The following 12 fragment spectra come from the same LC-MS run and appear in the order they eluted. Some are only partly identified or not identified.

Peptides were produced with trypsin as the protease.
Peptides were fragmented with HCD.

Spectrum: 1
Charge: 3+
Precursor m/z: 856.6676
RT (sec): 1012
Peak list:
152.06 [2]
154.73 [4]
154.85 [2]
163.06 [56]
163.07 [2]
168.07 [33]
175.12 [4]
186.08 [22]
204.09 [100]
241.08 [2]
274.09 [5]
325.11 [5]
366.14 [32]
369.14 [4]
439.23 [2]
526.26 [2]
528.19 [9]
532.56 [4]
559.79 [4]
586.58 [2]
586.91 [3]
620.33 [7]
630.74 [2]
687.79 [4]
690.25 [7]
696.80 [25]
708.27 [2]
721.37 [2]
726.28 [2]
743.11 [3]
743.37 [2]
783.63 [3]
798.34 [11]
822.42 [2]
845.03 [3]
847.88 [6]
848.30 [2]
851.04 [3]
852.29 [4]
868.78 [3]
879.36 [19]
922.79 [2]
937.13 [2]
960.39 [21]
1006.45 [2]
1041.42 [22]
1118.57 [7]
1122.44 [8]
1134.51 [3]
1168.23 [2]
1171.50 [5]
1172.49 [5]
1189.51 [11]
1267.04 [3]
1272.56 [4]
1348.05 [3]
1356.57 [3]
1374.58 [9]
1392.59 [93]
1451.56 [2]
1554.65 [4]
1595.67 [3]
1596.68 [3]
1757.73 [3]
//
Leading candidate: EEQYN(HexNAc2Hex6)STYR (confidence 0.90)
Mods: an N-glycan of composition HexNAc2Hex6 on N5 | Molecular formula: C102H158N16O60 | Calculated monoisotopic mass: 2566.9804 Da | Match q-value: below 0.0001 | Measured neutral mass: 2566.981 Da
Interpreted peaks: ox HexNAc = 204.09, Y1 = 1392.59, ox HexNAc-2H2O = 168.07, ox HexHexNAc = 366.14, Y1^2 = 696.80, ox HexNAc-H2O = 186.08, Y5^2 = 1041.42, Y4^2 = 960.39, Y3^2 = 879.36, Y0 = 1189.51, Y2^2 = 798.34, ox Hex2HexNAc = 528.19, y1 = 175.12, Y2^3 = 532.56, b3-18 = 369.14, Y2 M+1 = 1596.68, Y3^3 M+1 = 586.91, Y3 = 1757.73, Y2 = 1595.67, Y3^3 = 586.58, y3 = 439.23, y4 = 526.26, b2-18 = 241.08

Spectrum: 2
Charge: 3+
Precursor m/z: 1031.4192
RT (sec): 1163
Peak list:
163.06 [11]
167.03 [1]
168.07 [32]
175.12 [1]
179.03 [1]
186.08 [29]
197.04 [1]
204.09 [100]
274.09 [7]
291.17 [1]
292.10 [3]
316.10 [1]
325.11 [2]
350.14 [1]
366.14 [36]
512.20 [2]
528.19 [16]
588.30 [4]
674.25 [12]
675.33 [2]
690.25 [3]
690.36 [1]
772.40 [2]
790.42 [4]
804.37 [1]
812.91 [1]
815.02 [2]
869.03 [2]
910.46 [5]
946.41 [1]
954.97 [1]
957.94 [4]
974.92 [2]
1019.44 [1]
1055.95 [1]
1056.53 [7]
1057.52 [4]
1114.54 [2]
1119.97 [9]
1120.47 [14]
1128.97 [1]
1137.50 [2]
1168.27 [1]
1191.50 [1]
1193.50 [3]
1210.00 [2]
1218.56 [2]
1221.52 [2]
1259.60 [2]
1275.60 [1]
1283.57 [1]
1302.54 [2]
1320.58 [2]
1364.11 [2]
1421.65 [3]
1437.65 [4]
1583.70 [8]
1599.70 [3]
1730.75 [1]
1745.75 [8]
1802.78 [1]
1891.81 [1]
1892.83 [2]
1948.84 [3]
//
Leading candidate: ENGTDTVQEEEESPAEGSK plus an N-glycan near 1054 Da; its composition is open, taking the precursor as the M+2 isotope peak (confidence 0.90)
Measured neutral mass: 3091.236 Da
Interpreted peaks: ox HexNAc = 204.09, ox HexHexNAc = 366.14, ox HexNAc-2H2O = 168.07, ox HexNAc-H2O = 186.08, ox Hex2HexNAc = 528.19, Y1^2 M+1 = 1120.47, Y1^2 = 1119.97, y6 = 588.30, Y2^2 = 1221.52, y7 = 675.33, y12-17 = 1302.54, y8 = 804.37, y11 = 1191.50, y3 = 291.17

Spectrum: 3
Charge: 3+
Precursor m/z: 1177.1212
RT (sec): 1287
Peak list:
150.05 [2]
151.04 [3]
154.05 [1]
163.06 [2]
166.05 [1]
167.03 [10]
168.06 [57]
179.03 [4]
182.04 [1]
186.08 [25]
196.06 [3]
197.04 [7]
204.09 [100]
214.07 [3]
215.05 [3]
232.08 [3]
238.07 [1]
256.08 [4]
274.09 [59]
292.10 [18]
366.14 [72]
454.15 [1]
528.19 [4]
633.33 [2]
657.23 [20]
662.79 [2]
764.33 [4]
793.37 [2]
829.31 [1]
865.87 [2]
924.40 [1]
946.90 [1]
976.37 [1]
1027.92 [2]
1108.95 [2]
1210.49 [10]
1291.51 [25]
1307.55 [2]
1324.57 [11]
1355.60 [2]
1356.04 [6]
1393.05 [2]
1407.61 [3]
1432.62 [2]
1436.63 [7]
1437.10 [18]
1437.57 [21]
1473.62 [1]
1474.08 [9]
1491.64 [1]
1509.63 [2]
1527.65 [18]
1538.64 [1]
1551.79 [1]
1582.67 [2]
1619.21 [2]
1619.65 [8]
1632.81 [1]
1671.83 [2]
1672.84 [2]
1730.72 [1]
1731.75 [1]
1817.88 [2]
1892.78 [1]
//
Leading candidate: N(HexNAc4Hex5NeuAc2)GSAAMC(cam)HFTTK (confidence 0.90)
Mods: an N-glycan of composition HexNAc4Hex5NeuAc2 on N1 and carbamidomethylation on C7 | Molecular formula: C138H221N23O79S2 | Calculated monoisotopic mass: 3528.3424 Da | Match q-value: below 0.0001 | Measured neutral mass: 3528.342 Da
Interpreted peaks: ox HexNAc = 204.09, ox HexHexNAc = 366.14, ox NeuAc-H2O = 274.09, ox HexNAc-2H2O = 168.06, ox HexNAc-H2O = 186.08, ox HexHexNAcNeuAc = 657.23, ox NeuAc = 292.10, Y1 = 1527.65, Y0 = 1324.57, ox Hex2HexNAc = 528.19, Y1^2 = 764.33, Y4^2 = 1027.92, Y2^2 = 865.87, Y5^2 = 1108.95, y6 = 793.37, y5 = 633.33, Y0^2 = 662.79, Y3 = 1892.78, b9 = 976.37, b8 = 829.31, Y3^2 = 946.90, y7 = 924.40

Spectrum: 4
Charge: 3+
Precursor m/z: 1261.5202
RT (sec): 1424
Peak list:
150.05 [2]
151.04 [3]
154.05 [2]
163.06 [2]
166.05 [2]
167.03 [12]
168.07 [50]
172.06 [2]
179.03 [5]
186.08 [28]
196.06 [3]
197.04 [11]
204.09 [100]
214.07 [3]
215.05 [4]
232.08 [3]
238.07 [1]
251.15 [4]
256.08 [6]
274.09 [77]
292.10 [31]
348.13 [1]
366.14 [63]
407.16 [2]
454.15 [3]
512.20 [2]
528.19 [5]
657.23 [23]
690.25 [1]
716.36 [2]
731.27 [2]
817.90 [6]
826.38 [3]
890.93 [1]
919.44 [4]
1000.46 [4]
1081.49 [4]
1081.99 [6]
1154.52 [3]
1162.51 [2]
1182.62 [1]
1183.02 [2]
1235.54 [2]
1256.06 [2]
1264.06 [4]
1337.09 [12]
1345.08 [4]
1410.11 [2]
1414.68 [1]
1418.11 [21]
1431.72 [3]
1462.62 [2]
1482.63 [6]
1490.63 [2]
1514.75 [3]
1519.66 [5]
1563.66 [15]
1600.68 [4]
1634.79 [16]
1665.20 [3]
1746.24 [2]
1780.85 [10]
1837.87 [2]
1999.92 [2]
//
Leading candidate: IHQN(HexNAc4Hex5Fuc1NeuAc2)ITYQVC(cam)R (confidence 0.90)
Mods: an N-glycan of composition HexNAc4Hex5Fuc1NeuAc2 on N4 and carbamidomethylation on C10 | Molecular formula: C151H244N26O83S | Calculated monoisotopic mass: 3781.5392 Da | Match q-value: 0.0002 | Measured neutral mass: 3781.539 Da
Interpreted peaks: ox HexNAc = 204.09, ox NeuAc-H2O = 274.09, ox HexHexNAc = 366.14, ox HexNAc-2H2O = 168.07, ox NeuAc = 292.10, ox HexNAc-H2O = 186.08, ox HexHexNAcNeuAc = 657.23, Y1 = 1634.79, Y1+Fuc = 1780.85, Y1^2 = 817.90, Y4^2 M+1 = 1081.99, ox Hex2HexNAc = 528.19, Y3^2 = 1000.46, b2 = 251.15, Y4^2 = 1081.49, Y2^2 = 919.44, Y0 = 1431.72, y6 = 826.38, ox HexHexNAcFuc = 512.20, Y5^2 = 1162.51, Y2 = 1837.87, Y3 = 1999.92, Y0^2 = 716.36, Y1+Fuc^2 = 890.93

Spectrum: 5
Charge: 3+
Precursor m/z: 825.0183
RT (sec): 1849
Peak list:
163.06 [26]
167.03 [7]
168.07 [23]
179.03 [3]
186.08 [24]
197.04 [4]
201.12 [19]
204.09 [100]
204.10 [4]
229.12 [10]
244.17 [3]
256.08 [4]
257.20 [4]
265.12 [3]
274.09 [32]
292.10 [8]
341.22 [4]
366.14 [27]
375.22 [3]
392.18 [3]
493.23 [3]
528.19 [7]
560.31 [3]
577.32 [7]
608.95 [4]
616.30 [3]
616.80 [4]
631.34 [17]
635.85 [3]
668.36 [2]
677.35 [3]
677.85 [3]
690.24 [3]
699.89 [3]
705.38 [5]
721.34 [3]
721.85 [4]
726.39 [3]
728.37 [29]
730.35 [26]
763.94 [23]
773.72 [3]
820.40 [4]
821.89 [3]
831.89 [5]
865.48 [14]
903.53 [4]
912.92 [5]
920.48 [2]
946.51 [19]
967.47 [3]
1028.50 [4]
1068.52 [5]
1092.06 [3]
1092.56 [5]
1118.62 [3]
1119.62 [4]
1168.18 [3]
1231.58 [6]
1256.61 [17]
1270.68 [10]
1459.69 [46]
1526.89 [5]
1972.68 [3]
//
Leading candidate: DIYTFDGALNK plus an N-glycan near 1216 Da; its composition is open (confidence 0.90)
Measured neutral mass: 2472.033 Da
Interpreted peaks: ox HexNAc = 204.09, Y1 = 1459.69, ox HexHexNAc = 366.14, Y1^2 = 730.35, ox HexNAc-H2O = 186.08, ox HexNAc-2H2O = 168.07, a2 = 201.12, Y0 = 1256.61, b2 = 229.12, ox Hex2HexNAc = 528.19, Y2^2 = 831.89, Y3^2 = 912.92, Y3^3 = 608.95, y9 = 1028.50, b4 = 493.23, int. YT = 265.12, b3 = 392.18

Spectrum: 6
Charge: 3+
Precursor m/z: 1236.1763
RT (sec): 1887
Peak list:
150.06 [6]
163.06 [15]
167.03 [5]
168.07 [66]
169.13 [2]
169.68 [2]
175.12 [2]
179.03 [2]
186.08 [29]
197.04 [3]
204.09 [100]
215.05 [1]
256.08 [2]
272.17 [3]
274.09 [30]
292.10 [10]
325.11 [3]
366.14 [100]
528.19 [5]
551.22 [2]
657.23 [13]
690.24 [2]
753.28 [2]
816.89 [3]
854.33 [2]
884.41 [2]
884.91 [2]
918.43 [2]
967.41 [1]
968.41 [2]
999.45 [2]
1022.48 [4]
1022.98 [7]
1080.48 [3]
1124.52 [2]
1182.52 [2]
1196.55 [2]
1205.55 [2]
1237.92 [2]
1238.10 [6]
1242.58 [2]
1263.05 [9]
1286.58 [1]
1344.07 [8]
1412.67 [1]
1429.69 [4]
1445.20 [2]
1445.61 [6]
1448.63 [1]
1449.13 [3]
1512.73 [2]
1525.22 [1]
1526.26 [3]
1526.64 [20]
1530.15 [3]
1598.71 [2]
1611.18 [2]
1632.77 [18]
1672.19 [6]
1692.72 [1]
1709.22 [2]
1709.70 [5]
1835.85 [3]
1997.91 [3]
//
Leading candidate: no reliable match
Measured neutral mass: 3705.507 Da

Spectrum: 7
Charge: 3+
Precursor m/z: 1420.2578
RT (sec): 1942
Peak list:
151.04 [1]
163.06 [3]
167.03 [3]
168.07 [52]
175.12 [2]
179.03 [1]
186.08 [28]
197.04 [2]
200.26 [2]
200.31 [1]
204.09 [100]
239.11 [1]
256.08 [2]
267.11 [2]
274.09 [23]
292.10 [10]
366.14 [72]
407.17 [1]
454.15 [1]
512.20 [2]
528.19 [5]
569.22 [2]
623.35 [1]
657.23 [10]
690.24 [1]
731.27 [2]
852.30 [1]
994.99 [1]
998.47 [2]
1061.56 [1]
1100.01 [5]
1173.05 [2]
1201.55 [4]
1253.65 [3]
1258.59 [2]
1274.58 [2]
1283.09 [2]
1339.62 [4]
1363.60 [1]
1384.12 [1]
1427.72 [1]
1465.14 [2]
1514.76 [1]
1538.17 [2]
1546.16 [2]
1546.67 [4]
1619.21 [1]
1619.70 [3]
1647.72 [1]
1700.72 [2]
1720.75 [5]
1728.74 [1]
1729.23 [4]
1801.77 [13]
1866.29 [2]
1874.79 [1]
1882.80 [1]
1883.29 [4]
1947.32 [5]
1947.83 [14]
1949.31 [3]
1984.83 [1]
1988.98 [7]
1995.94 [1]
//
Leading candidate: HEN(HexNAc5Hex5Fuc1NeuAc1)TSSSPIQYEFSLTR (confidence 0.90)
Mods: an N-glycan of composition HexNAc5Hex5Fuc1NeuAc1 on N3 | Molecular formula: C173H272N30O93 | Calculated monoisotopic mass: 4257.7477 Da | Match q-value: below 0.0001 | Measured neutral mass: 4257.752 Da
Interpreted peaks: ox HexNAc = 204.09, ox HexHexNAc = 366.14, ox HexNAc-2H2O = 168.07, ox HexNAc-H2O = 186.08, ox NeuAc-H2O = 274.09, ox NeuAc = 292.10, ox HexHexNAcNeuAc = 657.23, ox Hex2HexNAc = 528.19, Y1^2 = 1100.01, Y2^2 = 1201.55, y10 = 1253.65, Y1+Fuc^2 = 1173.05, Y0^2 = 998.47, Y2+Fuc^2 = 1274.58, y1 = 175.12, ox HexHexNAcFuc = 512.20, b2 = 267.11, y5 = 623.35, Y0 = 1995.94, y13 = 1514.76, y12 = 1427.72, a2 = 239.11, Y4^2 = 1363.60

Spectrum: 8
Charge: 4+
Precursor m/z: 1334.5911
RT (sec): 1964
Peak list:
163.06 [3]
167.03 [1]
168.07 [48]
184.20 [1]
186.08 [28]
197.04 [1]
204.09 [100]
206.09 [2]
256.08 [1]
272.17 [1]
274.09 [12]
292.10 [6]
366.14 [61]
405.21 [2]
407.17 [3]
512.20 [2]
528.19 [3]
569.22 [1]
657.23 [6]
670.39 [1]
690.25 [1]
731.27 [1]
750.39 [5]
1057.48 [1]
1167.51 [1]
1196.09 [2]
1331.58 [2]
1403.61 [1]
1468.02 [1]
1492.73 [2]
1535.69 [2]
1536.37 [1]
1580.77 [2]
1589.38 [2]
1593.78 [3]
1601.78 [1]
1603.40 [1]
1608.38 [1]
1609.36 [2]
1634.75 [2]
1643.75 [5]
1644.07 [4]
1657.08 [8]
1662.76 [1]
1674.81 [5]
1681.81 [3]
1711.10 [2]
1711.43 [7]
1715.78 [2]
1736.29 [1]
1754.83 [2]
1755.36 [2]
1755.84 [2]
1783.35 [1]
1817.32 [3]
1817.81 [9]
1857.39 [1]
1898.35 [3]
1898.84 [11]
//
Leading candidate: no peptide assigned
Measured neutral mass: 5334.335 Da

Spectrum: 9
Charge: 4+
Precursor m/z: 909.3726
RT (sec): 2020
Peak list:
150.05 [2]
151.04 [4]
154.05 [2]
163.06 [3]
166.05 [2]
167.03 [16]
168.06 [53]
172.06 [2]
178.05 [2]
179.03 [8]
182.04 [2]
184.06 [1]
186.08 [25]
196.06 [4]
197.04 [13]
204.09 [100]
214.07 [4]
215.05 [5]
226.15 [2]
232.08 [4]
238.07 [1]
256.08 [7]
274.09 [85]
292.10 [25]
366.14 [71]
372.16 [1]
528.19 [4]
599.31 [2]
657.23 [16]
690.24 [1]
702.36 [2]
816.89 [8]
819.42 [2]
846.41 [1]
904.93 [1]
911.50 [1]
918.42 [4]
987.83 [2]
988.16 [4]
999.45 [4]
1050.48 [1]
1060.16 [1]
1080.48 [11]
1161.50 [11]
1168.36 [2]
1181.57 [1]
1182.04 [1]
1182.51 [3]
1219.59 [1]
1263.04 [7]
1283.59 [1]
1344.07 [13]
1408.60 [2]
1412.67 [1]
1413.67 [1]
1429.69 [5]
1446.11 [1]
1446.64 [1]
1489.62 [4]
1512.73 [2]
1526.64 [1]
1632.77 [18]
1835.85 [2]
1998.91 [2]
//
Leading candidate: SFHN(HexNAc4Hex5NeuAc2)FTLC(cam)YIK (confidence 0.90)
Mods: an N-glycan of composition HexNAc4Hex5NeuAc2 on N4 and carbamidomethylation on C8 | Molecular formula: C151H232N22O78S | Calculated monoisotopic mass: 3633.4585 Da | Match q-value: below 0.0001 | Measured neutral mass: 3633.461 Da
Interpreted peaks: ox HexNAc = 204.09, ox NeuAc-H2O = 274.09, ox HexHexNAc = 366.14, ox HexNAc-2H2O = 168.06, ox NeuAc = 292.10, ox HexNAc-H2O = 186.08, Y1 = 1632.77, ox HexHexNAcNeuAc = 657.23, Y5^2 = 1161.50, Y4^2 = 1080.48, Y1^2 = 816.89, Y0 = 1429.69, Y3^2 = 999.45, ox Hex2HexNAc = 528.19, Y2^2 = 918.42, Y2 = 1835.85, b3 = 372.16, b10 = 1283.59

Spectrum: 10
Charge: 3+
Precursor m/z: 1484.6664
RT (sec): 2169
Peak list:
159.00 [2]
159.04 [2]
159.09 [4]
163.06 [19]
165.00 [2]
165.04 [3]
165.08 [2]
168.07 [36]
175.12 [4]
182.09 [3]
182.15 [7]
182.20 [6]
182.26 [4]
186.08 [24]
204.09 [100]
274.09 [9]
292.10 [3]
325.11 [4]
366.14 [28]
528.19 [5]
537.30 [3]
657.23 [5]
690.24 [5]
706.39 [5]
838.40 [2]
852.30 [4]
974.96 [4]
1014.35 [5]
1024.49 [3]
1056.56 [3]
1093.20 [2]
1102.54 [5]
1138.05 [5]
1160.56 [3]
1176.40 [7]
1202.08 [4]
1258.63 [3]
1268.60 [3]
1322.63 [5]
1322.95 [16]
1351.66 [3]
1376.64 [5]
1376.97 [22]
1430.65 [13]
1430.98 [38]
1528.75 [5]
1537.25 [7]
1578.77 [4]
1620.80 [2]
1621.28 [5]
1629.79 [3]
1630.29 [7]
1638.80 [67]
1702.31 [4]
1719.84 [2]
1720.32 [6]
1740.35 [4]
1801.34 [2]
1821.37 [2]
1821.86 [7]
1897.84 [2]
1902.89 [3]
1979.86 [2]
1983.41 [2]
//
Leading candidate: VNGTWLQAGVVSWGEGC(cam)AQPNRPGIYTR plus an N-glycan near 1378 Da; its composition is open (confidence 0.90)
Measured neutral mass: 4450.977 Da
Interpreted peaks: ox HexNAc = 204.09, Y1^2 = 1638.80, ox HexNAc-2H2O = 168.07, ox HexHexNAc = 366.14, ox HexNAc-H2O = 186.08, Y0^2 = 1537.25, Y3^2 M+1 = 1821.86, ox Hex2HexNAc = 528.19, y20^2 = 1102.54, y6 = 706.39, y21^2 = 1138.05, y1 = 175.12, y17^2 = 974.96, y22^2 = 1202.08, Y2^2 = 1740.35, imm W = 159.09, y18^2 = 1024.49, y23^2 = 1258.63, y9-17 = 1056.56, y24^2 = 1351.66, Y4^3 = 1268.60, y9^2 = 537.30, Y2^3 = 1160.56, Y5^2 = 1983.41, y15^2 = 838.40, Y3^2 = 1821.37

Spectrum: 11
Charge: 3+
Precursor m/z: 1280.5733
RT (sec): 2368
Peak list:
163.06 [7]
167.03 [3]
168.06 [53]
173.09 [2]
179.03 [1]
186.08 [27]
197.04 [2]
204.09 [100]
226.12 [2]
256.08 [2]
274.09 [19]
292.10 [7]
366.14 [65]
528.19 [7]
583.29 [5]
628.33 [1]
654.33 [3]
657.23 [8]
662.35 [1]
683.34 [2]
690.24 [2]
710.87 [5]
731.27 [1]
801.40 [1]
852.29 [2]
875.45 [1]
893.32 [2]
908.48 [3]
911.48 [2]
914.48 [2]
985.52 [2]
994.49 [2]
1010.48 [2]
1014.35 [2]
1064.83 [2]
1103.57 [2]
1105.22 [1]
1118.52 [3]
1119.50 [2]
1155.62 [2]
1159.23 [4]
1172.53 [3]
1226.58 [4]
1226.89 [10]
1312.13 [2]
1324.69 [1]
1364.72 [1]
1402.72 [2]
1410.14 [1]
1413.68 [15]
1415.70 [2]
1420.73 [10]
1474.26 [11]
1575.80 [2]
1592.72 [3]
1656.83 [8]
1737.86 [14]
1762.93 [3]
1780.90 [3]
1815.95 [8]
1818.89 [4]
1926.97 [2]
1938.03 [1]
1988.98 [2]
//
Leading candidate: FFQNVTAEDTDSIGLALFAPHSSR carrying about 1216 Da of N-glycan of unsettled composition (confidence 0.90)
Measured neutral mass: 3838.698 Da
Interpreted peaks: ox HexNAc = 204.09, ox HexHexNAc = 366.14, ox HexNAc-2H2O = 168.06, ox HexNAc-H2O = 186.08, Y1^2 = 1413.68, ox Hex2HexNAc = 528.19, y5 = 583.29, Y5^3 = 1172.53, Y4^3 = 1118.52, y6 = 654.33, y11 = 1155.62, y8 = 914.48, Y2^3 = 1010.48, y9 = 985.52, int. TA = 173.09, Y0^2 = 1312.13, y19^2 = 994.49, y7 = 801.40

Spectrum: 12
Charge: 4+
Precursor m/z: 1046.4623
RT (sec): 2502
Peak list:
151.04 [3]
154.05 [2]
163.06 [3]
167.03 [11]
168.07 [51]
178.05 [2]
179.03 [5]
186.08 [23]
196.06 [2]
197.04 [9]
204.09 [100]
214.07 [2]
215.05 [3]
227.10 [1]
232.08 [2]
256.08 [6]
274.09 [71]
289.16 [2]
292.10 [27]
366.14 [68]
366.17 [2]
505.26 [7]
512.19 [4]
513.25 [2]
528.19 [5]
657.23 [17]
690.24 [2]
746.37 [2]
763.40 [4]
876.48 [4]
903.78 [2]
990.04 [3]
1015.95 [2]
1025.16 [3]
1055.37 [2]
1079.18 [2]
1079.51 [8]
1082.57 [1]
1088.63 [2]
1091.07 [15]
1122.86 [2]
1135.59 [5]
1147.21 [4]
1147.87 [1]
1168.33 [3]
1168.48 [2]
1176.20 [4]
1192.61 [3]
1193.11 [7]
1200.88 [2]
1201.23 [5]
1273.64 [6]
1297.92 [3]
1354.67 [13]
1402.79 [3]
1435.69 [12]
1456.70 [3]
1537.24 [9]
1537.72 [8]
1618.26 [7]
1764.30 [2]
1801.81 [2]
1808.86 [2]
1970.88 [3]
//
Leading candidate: NSFNISNLLVLHLSHNR plus an N-glycan near 2205 Da; its composition is open (confidence 0.90)
Measured neutral mass: 4181.820 Da
Interpreted peaks: ox HexNAc = 204.09, ox NeuAc-H2O = 274.09, ox HexHexNAc = 366.14, ox HexNAc-2H2O = 168.07, ox NeuAc = 292.10, ox HexNAc-H2O = 186.08, ox HexHexNAcNeuAc = 657.23, Y1^2 = 1091.07, Y4^2 = 1354.67, Y5^2 = 1435.69, Y2^2 M+1 = 1193.11, Y3^2 = 1273.64, ox Hex2HexNAc = 528.19, y6 = 763.40, y7 = 876.48, y12 = 1402.79, Y2^2 = 1192.61, y4 = 513.25, y9 = 1088.63, y2 = 289.16, y6-17 = 746.37